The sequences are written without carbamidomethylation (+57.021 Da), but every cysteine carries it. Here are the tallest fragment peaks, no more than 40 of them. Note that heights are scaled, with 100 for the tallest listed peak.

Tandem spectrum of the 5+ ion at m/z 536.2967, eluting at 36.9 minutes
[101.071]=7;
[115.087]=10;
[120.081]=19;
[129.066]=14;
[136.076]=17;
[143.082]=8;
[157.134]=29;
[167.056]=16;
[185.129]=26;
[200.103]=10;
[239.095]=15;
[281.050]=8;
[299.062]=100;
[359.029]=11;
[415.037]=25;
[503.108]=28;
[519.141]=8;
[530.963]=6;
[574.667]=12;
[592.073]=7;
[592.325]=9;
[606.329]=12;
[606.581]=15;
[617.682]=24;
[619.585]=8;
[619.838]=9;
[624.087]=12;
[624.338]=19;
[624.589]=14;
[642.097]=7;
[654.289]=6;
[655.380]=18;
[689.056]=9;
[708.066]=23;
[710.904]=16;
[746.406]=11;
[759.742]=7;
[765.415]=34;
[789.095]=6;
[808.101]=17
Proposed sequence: IAAGAGDGTLETKRPQASRPLGALGRL at M+1 (30%); or IAAGAGDGTLETKRPQ[Deamidated]ASRPLGALGRL (30%)
Observed mass: 2676.447 Da (M+1 peak)
Peaks accounted for (first sequence):
Imm-Q: 101.071
a2: 157.134
b2: 185.129

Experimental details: The origin of the sample is Homo sapiens. Recorded for this sample: strain: Jurkat; extract: K-GG peptide immunoprecipitation; method: SILAC triple labelling (light/medium/heavy), basic reversed-phase fractionation; fraction: basic reversed-phase fraction 2. Tandem mass spectra were obtained by HCD.